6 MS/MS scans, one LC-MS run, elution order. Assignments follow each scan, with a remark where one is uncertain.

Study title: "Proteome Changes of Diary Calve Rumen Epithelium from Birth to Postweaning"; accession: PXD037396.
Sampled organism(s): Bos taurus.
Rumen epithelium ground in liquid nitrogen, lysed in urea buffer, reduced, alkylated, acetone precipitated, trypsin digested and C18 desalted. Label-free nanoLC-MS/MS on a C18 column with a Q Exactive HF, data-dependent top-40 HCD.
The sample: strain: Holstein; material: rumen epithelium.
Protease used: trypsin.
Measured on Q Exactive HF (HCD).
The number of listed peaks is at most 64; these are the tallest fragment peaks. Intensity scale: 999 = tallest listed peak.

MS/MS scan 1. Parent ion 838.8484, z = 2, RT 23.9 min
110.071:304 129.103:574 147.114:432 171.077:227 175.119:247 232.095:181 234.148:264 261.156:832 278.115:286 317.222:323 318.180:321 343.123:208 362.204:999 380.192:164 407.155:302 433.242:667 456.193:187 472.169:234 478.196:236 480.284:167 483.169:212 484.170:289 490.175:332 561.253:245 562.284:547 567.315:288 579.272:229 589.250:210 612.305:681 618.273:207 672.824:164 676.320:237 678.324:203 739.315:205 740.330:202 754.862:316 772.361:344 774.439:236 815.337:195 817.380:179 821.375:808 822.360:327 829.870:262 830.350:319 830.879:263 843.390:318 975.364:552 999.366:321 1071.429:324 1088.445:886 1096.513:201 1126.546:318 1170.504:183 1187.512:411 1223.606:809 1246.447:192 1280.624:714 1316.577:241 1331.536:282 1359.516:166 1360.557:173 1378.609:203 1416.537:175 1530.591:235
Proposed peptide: SGSEEVLC[Carbamidomethyl]DSC[Carbamidomethyl]IGNK with a sodium ion in place of a proton (+21.982 Da); the site is not settled
Certainty: very likely
Peak identities:
110.071 304 unknown
129.103 574 y1-H2O
147.114 432 y1
171.077 227 unknown
175.119 247 unknown
232.095 181 b3
234.148 264 unknown
261.156 832 y2
278.115 286 unknown
317.222 323 unknown
318.180 321 y3
343.123 208 b4-H2O
362.204 999 unknown
380.192 164 unknown
407.155 302 unknown
433.242 667 unknown
456.193 187 unknown
472.169 234 b5-H2O
478.196 236 unknown
480.284 167 unknown
483.169 212 unknown
484.170 289 unknown
490.175 332 b5
561.253 245 a6
562.284 547 unknown
567.315 288 unknown
579.272 229 unknown
589.250 210 b6
612.305 681 unknown
618.273 207 unknown
672.824 164 unknown
676.320 237 unknown
678.324 203 y6
739.315 205 unknown
740.330 202 unknown
754.862 316 unknown
772.361 344 unknown
774.439 236 unknown
815.337 195 y7
817.380 179 unknown
821.375 808 unknown
822.360 327 unknown
829.870 262 unknown
830.350 319 unknown
830.879 263 unknown
843.390 318 unknown
975.364 552 y8
999.366 321 b9
1071.429 324 y9-NH3
1088.445 886 y9
1096.513 201 unknown
1126.546 318 unknown
1170.504 183 y10-NH3
1187.512 411 y10
1223.606 809 unknown
1246.447 192 b11
1280.624 714 unknown
1316.577 241 y11
1331.536 282 unknown
1359.516 166 b12
1360.557 173 unknown
1378.609 203 unknown
1416.537 175 b13
1530.591 235 b14

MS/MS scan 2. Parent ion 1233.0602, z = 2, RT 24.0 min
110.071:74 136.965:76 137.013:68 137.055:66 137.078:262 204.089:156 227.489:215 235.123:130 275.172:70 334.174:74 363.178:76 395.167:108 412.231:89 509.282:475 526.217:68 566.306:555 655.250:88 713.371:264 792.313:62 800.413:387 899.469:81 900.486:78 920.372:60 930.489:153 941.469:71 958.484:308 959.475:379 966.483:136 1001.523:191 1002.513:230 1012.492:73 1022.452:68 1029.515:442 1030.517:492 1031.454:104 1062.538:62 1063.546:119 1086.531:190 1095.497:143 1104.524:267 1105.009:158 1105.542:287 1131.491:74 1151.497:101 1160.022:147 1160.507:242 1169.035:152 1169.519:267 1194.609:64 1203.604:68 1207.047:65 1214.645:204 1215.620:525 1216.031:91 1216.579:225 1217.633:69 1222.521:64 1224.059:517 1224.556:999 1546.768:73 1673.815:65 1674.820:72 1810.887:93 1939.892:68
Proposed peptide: EQHMEHQEAEHLGLQLEQEK with a sodium ion in place of a proton (+21.982 Da) (unlocalised)
Certainty: very likely
Peak identities:
110.071 74 immonium H
136.965 76 unknown
137.013 68 unknown
137.055 66 unknown
137.078 262 unknown
204.089 156 unknown
227.489 215 unknown
235.123 130 unknown
275.172 70 unknown
334.174 74 unknown
363.178 76 unknown
395.167 108 b3
412.231 89 unknown
509.282 475 unknown
526.217 68 b4
566.306 555 unknown
655.250 88 b5
713.371 264 unknown
792.313 62 b6
800.413 387 unknown
899.469 81 unknown
900.486 78 unknown
920.372 60 b7
930.489 153 unknown
941.469 71 unknown
958.484 308 unknown
959.475 379 unknown
966.483 136 y8
1001.523 191 unknown
1002.513 230 unknown
1012.492 73 unknown
1022.452 68 b17-H2O^2
1029.515 442 unknown
1030.517 492 unknown
1031.454 104 b17^2
1062.538 62 y9-NH3
1063.546 119 unknown
1086.531 190 unknown
1095.497 143 b18^2
1104.524 267 y18^2
1105.009 158 unknown
1105.542 287 unknown
1131.491 74 unknown
1151.497 101 b19-NH3^2
1160.022 147 b19^2
1160.507 242 unknown
1169.035 152 unknown
1169.519 267 unknown
1194.609 64 unknown
1203.604 68 unknown
1207.047 65 unknown
1214.645 204 unknown
1215.620 525 unknown
1216.031 91 unknown
1216.579 225 unknown
1217.633 69 unknown
1222.521 64 unknown
1224.059 517 p-H2O^2
1224.556 999 p-NH3^2
1546.768 73 unknown
1673.815 65 y14
1674.820 72 y14 isotope
1810.887 93 y15
1939.892 68 y16

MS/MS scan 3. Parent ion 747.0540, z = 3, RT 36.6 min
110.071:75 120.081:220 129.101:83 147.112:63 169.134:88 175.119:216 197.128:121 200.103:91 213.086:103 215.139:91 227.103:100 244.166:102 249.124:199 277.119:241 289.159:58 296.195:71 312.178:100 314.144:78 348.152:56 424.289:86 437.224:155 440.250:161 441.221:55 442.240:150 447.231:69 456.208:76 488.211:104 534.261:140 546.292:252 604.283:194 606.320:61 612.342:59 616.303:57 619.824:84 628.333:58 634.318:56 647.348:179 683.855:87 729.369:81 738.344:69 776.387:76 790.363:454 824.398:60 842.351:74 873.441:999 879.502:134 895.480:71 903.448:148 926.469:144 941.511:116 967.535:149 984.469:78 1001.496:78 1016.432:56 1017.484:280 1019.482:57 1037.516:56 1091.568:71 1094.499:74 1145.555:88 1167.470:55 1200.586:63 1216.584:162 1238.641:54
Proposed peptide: not identified

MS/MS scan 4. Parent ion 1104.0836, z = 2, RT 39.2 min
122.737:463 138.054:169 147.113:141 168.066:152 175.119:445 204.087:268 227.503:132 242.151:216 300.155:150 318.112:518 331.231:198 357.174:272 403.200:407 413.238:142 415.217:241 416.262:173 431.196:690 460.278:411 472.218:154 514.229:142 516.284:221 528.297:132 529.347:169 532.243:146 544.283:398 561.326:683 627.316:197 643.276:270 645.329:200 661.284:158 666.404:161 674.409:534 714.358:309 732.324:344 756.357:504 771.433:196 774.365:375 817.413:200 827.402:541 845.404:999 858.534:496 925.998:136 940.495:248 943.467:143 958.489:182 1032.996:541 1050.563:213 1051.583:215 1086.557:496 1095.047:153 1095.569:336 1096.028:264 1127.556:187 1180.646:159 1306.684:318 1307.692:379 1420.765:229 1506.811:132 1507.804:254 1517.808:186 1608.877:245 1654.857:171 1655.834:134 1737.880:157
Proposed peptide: IQDLETSLQQQQQ[Deamidated]HLQLR
Certainty: long shot
Not ruled out: IQDLETSLQQQ[Deamidated]QQHLQLR (long shot); IQDLETSLQQQQ[Deamidated]QHLQLR (long shot)
The site of the modification is ambiguous.
Peak identities (first sequence):
122.737 463 unknown
138.054 169 unknown
147.113 141 unknown
168.066 152 unknown
175.119 445 y1
204.087 268 unknown
227.503 132 unknown
242.151 216 b2
300.155 150 unknown
318.112 518 unknown
331.231 198 unknown
357.174 272 b3
403.200 407 unknown
413.238 142 unknown
415.217 241 unknown
416.262 173 y3
431.196 690 unknown
460.278 411 unknown
472.218 154 unknown
514.229 142 unknown
516.284 221 unknown
528.297 132 unknown
529.347 169 y4
532.243 146 unknown
544.283 398 unknown
561.326 683 unknown
627.316 197 unknown
643.276 270 unknown
645.329 200 unknown
661.284 158 unknown
666.404 161 y5
674.409 534 unknown
714.358 309 unknown
732.324 344 unknown
756.357 504 unknown
771.433 196 unknown
774.365 375 unknown
817.413 200 unknown
827.402 541 unknown
845.404 999 unknown
858.534 496 unknown
925.998 136 y15^2
940.495 248 unknown
943.467 143 unknown
958.489 182 unknown
1032.996 541 unknown
1050.563 213 unknown
1051.583 215 y8
1086.557 496 unknown
1095.047 153 p-H2O^2
1095.569 336 p-NH3^2
1096.028 264 unknown
1127.556 187 unknown
1180.646 159 unknown
1306.684 318 unknown
1307.692 379 y10
1420.765 229 y11
1506.811 132 unknown
1507.804 254 y12
1517.808 186 unknown
1608.877 245 y13
1654.857 171 unknown
1655.834 134 unknown
1737.880 157 y14

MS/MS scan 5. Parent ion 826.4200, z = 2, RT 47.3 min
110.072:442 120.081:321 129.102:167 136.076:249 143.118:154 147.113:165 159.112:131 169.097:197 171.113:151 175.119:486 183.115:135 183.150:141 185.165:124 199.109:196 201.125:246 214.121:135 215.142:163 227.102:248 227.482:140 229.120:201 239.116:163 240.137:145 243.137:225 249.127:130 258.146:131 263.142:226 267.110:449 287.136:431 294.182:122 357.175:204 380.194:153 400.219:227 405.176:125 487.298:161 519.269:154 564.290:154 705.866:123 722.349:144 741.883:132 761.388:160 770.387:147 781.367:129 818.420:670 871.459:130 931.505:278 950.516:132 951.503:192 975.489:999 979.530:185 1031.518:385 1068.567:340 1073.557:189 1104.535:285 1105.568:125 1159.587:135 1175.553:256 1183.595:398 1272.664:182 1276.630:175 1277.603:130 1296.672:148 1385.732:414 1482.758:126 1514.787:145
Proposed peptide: HELLQPFNVLYEK and a sodium ion in place of a proton (+21.982 Da), position not fixed by the fragments
Certainty: very likely
Peak identities:
110.072 442 immonium H
120.081 321 immonium F
129.102 167 y1-H2O
136.076 249 immonium Y
143.118 154 unknown
147.113 165 y1
159.112 131 unknown
169.097 197 unknown
171.113 151 unknown
175.119 486 unknown
183.115 135 unknown
183.150 141 unknown
185.165 124 unknown
199.109 196 unknown
201.125 246 unknown
214.121 135 unknown
215.142 163 unknown
227.102 248 unknown
227.482 140 unknown
229.120 201 unknown
239.116 163 a2
240.137 145 unknown
243.137 225 unknown
249.127 130 unknown
258.146 131 unknown
263.142 226 unknown
267.110 449 b2
287.136 431 unknown
294.182 122 unknown
357.175 204 unknown
380.194 153 b3
400.219 227 unknown
405.176 125 unknown
487.298 161 unknown
519.269 154 unknown
564.290 154 unknown
705.866 123 unknown
722.349 144 unknown
741.883 132 unknown
761.388 160 unknown
770.387 147 unknown
781.367 129 unknown
818.420 670 unknown
871.459 130 unknown
931.505 278 unknown
950.516 132 unknown
951.503 192 unknown
975.489 999 unknown
979.530 185 unknown
1031.518 385 y8
1068.567 340 unknown
1073.557 189 unknown
1104.535 285 unknown
1105.568 125 unknown
1159.587 135 y9
1175.553 256 unknown
1183.595 398 unknown
1272.664 182 y10
1276.630 175 unknown
1277.603 130 unknown
1296.672 148 unknown
1385.732 414 y11
1482.758 126 unknown
1514.787 145 y12

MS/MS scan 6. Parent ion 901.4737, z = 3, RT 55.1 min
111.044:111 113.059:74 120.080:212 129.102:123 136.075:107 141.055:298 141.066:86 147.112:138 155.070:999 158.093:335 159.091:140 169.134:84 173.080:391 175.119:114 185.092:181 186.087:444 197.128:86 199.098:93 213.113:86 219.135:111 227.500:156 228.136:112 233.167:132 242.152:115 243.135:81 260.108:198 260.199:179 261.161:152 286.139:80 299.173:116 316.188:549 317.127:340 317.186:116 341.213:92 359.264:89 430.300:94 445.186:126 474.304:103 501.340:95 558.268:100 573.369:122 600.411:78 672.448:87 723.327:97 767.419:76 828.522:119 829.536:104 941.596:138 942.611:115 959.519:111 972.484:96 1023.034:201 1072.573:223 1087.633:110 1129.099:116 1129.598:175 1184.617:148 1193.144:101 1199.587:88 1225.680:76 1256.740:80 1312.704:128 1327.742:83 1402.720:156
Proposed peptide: NAMQIVGFMDHEAESVLEVVAAVLK with an M+2 precursor
Certainty: near certain
Calculated mass: 2699.3663 Da
Peak identities:
111.044 111 unknown
113.059 74 unknown
120.080 212 immonium F
129.102 123 y1-H2O
136.075 107 unknown
141.055 298 unknown
141.066 86 unknown
147.112 138 y1
155.070 999 unknown
158.093 335 a2
159.091 140 unknown
169.134 84 unknown
173.080 391 unknown
175.119 114 unknown
185.092 181 unknown
186.087 444 b2
197.128 86 unknown
199.098 93 unknown
213.113 86 unknown
219.135 111 unknown
227.500 156 unknown
228.136 112 unknown
233.167 132 unknown
242.152 115 unknown
243.135 81 unknown
260.108 198 unknown
260.199 179 y2
261.161 152 unknown
286.139 80 unknown
299.173 116 unknown
316.188 549 unknown
317.127 340 b3
317.186 116 unknown
341.213 92 unknown
359.264 89 y3
430.300 94 y4
445.186 126 b4
474.304 103 unknown
501.340 95 y5
558.268 100 b5
573.369 122 unknown
600.411 78 y6
672.448 87 unknown
723.327 97 unknown
767.419 76 unknown
828.522 119 y8
829.536 104 unknown
941.596 138 y9
942.611 115 unknown
959.519 111 unknown
972.484 96 unknown
1023.034 201 unknown
1072.573 223 unknown
1087.633 110 unknown
1129.099 116 unknown
1129.598 175 unknown
1184.617 148 unknown
1193.144 101 unknown
1199.587 88 unknown
1225.680 76 unknown
1256.740 80 y12
1312.704 128 unknown
1327.742 83 unknown
1402.720 156 unknown